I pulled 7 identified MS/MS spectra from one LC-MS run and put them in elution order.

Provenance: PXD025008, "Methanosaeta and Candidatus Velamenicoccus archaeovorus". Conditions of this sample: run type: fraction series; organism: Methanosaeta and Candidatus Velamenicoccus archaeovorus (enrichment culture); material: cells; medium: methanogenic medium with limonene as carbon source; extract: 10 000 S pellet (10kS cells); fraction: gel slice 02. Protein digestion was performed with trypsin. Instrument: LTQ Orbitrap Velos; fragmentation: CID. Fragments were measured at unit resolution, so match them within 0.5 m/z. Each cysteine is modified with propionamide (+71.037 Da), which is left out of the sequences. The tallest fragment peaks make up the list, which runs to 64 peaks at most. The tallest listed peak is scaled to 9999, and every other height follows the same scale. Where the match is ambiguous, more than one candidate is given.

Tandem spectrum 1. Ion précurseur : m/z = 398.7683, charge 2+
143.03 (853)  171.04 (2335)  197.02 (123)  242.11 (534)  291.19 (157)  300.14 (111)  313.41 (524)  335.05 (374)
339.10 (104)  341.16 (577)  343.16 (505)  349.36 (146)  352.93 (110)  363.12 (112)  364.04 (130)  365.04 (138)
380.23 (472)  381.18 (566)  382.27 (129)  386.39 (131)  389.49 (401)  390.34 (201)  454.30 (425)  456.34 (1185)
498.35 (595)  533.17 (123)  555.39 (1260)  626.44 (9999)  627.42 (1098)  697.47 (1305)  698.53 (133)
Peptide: VAAVLPVK
Conf.: 99%
Next best: none close
Chemical formula: C38H69N9O9
Peak identities: 143.03 -> a2, 171.04 -> b2, 242.11 -> b3, 341.16 -> b4, 343.16 -> y3, 454.30 -> b5, 456.34 -> y4, 555.39 -> y5, 626.44 -> y6, 627.42 -> y6 isotope, 697.47 -> y7, 698.53 -> y7 isotope

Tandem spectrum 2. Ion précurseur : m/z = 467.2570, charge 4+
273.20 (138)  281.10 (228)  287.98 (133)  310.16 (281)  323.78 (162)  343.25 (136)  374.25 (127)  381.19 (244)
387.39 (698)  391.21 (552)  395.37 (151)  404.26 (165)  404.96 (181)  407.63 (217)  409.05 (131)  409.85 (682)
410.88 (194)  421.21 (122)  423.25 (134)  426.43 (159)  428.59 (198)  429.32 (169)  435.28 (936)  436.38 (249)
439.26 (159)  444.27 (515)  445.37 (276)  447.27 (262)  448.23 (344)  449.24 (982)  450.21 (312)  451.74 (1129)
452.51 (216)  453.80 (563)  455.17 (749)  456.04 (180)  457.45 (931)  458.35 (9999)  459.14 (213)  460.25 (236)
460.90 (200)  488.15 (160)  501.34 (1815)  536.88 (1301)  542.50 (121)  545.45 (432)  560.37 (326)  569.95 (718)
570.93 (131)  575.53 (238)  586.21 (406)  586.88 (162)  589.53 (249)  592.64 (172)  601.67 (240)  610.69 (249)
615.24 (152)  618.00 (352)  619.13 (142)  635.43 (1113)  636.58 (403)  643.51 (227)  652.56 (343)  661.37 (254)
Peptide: KGHIPLGGTEETTTGVIR
Conf.: 90%
Next best: none close
Chemical formula: C80H136N24O27
Peak identities: 387.39 -> y3, 444.27 -> y4, 545.45 -> y5

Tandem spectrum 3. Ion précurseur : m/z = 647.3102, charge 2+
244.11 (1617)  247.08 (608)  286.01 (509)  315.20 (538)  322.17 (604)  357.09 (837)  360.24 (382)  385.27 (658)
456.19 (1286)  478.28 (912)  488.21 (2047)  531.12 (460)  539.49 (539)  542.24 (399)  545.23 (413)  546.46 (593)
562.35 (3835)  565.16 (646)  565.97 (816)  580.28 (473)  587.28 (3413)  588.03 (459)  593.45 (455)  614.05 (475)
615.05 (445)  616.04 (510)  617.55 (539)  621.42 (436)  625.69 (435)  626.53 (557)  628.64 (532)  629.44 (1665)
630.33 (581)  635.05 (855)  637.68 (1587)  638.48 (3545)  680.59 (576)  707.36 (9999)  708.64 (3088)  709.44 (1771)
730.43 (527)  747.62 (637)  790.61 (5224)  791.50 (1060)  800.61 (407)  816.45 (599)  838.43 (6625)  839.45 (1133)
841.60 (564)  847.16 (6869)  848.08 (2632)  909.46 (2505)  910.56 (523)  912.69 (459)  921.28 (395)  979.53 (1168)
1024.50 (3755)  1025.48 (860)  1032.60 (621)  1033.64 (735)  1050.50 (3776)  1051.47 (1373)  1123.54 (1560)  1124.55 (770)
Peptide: VAVDAMGGDYAPK
Conf.: 99%
Next best: none close
Chemical formula: C56H88N14O19S
Peak identities: 244.11 -> y2, 315.20 -> y3, 385.27 -> b4, 456.19 -> b5, 478.28 -> y4, 562.35 -> y11²⁺, 587.28 -> b6, 593.45 -> y5, 638.48 -> precursor-H2O²⁺, 707.36 -> y7, 816.45 -> b9, 838.43 -> y8, 839.45 -> y8 isotope, 909.46 -> y9, 910.56 -> y9 isotope, 979.53 -> b10, 1024.50 -> y10, 1025.48 -> y10 isotope, 1032.60 -> b11-H2O, 1050.50 -> b11, 1051.47 -> b11 isotope, 1123.54 -> y11, 1124.55 -> y11 isotope

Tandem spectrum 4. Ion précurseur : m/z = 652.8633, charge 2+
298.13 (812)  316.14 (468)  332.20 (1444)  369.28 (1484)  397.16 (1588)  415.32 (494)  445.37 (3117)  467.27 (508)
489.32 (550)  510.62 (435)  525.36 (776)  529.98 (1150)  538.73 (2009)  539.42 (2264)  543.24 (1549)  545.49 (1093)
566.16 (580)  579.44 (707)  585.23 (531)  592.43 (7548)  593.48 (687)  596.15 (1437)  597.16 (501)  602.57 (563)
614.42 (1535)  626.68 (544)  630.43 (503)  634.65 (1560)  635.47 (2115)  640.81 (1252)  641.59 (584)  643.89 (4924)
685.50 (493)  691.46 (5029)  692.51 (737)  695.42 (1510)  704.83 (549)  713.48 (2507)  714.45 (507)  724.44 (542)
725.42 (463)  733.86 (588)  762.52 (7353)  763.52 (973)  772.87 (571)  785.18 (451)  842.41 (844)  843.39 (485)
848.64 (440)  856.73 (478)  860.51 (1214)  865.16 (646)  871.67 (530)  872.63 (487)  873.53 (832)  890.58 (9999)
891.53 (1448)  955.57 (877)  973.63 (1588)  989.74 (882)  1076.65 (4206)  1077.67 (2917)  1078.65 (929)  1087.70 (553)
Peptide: LDSVQAVFLNAK
Conf.: 99%
Next best: none close
Chemical formula: C59H97N15O18
Peak identities: 298.13 -> b3-H2O, 316.14 -> b3, 332.20 -> y3, 415.32 -> b4, 445.37 -> y4, 525.36 -> b5-H2O, 529.98 -> y10-H2O²⁺, 543.24 -> b5, 592.43 -> y5, 593.48 -> y5 isotope, 614.42 -> b6, 643.89 -> precursor-H2O²⁺, 685.50 -> a7, 691.46 -> y6, 692.51 -> y6 isotope, 695.42 -> b7-H2O, 713.48 -> b7, 714.45 -> b7 isotope, 762.52 -> y7, 763.52 -> y7 isotope, 842.41 -> b8-H2O, 843.39 -> b8-H2O isotope, 860.51 -> b8, 873.53 -> y8-NH3, 890.58 -> y8, 891.53 -> y8 isotope, 955.57 -> b9-H2O, 973.63 -> b9, 989.74 -> y9, 1076.65 -> y10, 1077.67 -> y10 isotope, 1087.70 -> b10

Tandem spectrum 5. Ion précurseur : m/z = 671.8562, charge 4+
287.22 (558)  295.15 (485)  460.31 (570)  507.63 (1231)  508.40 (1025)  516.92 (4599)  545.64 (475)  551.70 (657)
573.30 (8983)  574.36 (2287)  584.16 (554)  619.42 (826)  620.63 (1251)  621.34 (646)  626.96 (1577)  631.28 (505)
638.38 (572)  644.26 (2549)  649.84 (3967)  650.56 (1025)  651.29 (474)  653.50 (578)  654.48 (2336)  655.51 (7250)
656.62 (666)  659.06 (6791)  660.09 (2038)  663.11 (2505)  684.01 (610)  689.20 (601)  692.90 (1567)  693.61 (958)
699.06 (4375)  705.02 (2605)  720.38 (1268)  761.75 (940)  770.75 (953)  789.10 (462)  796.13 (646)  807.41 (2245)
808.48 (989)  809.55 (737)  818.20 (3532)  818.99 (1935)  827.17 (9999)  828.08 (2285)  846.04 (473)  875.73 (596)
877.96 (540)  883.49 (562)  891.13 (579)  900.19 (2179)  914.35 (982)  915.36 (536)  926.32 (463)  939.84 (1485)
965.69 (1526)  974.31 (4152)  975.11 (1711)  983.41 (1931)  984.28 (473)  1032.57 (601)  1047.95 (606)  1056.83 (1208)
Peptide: QGIIHGAELLDKTYLPQSFPSGQGK
Conf.: 99%
Next best: none close
Chemical formula: C121H190N32O37
Peak identities: 287.22 -> y6²⁺, 460.31 -> b9²⁺, 516.92 -> b10²⁺ or y10²⁺, 573.30 -> y6, 626.96 -> b17³⁺ or y17³⁺, 638.38 -> b12²⁺, 705.02 -> b19³⁺ or y13²⁺, 720.38 -> y7, 770.75 -> b14²⁺, 807.41 -> y8, 808.48 -> y8 isotope, 818.20 -> b15-H2O²⁺ or y15-H2O²⁺, 827.17 -> b15²⁺ or y15²⁺, 875.73 -> b16²⁺, 883.49 -> y16²⁺, 939.84 -> b17²⁺ or y17²⁺, 974.31 -> b18-H2O²⁺, 983.41 -> b18²⁺, 1056.83 -> b19²⁺

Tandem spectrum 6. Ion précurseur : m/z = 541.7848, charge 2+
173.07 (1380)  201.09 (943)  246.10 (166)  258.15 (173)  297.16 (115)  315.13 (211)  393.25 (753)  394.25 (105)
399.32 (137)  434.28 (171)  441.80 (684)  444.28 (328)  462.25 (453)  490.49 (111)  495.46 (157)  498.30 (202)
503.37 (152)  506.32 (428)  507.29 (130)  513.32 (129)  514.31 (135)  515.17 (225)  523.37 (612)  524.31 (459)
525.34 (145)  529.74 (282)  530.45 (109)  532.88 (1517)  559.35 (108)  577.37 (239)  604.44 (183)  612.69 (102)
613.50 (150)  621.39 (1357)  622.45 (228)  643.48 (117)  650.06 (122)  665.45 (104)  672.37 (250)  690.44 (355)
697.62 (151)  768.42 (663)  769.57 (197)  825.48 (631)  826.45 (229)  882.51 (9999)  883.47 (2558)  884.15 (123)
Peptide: SIGGFDIFAR
Conf.: 99%
Next best: none close
Chemical formula: C50H75N13O14
Peak identities: 173.07 -> a2, 201.09 -> b2, 315.13 -> b4, 393.25 -> y3, 394.25 -> y3 isotope, 441.80 -> y8²⁺, 444.28 -> b5-H2O, 462.25 -> b5, 498.30 -> y9²⁺, 506.32 -> y4, 507.29 -> y4 isotope, 532.88 -> precursor-H2O²⁺, 577.37 -> b6, 621.39 -> y5, 622.45 -> y5 isotope, 672.37 -> b7-H2O, 690.44 -> b7, 768.42 -> y6, 769.57 -> y6 isotope, 825.48 -> y7, 826.45 -> y7 isotope, 882.51 -> y8, 883.47 -> y8 isotope

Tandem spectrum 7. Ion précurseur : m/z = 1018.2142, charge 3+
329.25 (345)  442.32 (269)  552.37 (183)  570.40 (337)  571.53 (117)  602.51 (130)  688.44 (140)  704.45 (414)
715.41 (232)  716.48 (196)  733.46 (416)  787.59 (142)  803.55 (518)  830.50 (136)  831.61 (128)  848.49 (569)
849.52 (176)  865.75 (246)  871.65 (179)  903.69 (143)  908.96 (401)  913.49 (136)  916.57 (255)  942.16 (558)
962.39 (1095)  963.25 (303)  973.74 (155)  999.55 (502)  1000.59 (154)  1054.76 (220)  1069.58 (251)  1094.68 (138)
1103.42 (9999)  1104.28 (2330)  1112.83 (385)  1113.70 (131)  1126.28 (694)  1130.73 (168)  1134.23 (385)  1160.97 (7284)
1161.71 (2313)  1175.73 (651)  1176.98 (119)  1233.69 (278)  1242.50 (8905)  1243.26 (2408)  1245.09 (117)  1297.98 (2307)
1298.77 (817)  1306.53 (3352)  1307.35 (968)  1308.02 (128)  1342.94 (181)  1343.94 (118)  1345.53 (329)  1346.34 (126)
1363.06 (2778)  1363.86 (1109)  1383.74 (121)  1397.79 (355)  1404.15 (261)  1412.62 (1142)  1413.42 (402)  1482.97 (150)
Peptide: TQVLQYDPANPLAAIDASLIIGADRADIK
Conf.: 90%
Next best: none close
Chemical formula: C135H222N36O44
Peak identities: 329.25 -> b3, 442.32 -> b4, 570.40 -> b5, 571.53 -> b5 isotope, 715.41 -> b6-H2O, 733.46 -> b6, 848.49 -> b7, 849.52 -> b7 isotope, 908.96 -> y26³⁺, 942.16 -> y27³⁺, 962.39 -> y19²⁺, 999.55 -> b9-NH3, 1000.59 -> b9-NH3 isotope, 1103.42 -> y22²⁺, 1160.97 -> y23²⁺, 1242.50 -> y24²⁺, 1306.53 -> y25²⁺, 1363.06 -> y26²⁺, 1412.62 -> y27²⁺